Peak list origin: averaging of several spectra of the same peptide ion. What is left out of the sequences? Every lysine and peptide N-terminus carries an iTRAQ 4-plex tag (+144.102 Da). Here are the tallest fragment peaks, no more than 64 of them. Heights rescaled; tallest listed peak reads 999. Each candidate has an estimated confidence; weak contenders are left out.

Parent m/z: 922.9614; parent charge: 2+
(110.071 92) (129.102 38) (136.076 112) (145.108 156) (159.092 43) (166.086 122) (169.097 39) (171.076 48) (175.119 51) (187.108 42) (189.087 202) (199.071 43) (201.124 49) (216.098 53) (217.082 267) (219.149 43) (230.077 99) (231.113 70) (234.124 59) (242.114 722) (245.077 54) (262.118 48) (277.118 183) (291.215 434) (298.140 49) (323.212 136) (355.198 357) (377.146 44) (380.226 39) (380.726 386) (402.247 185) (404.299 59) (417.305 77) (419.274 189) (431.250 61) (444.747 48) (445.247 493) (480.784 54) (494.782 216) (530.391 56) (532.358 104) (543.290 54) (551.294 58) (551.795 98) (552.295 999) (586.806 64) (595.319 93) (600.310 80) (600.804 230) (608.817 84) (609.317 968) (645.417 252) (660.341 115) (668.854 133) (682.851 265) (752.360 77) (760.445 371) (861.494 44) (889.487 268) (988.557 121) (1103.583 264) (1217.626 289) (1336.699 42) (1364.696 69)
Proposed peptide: KIDDEVDNFVSEF
Confidence: 99%
Lower-ranked matches: none
Modified residues: only the fixed ones | Cleavages seen: 10 of 12
Explained peaks: 552.30 [b7^2], 609.32 [b8^2], 760.45 [b4], 1217.63 [b8], 889.49 [b5], 217.08 [int SE], 682.85 [b9^2], 1103.58 [b7], 645.42 [b3], 600.80 [b8-17^2], 494.78 [b6^2], 189.09 [int SE-28], 277.12 [y2-18], 145.11 [cleaved tag], 166.09 [y1], 988.56 [b6], 230.08 [int DN], 600.31 [b8-18^2], 417.31 [b1], 1364.70 [b9], 234.12 [int NF-28], 530.39 [b2], 245.08 [int DE], 543.29 [b7-18^2], 262.12 [int NF], 861.49 [a5], 377.15 [int DNF], 199.07 [int SE-18], 187.11 [int VS], 1336.70 [a9], 169.10 [int VS-18]

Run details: The sample comes from Plasmodium falciparum. Precursor fragmentation: HCD.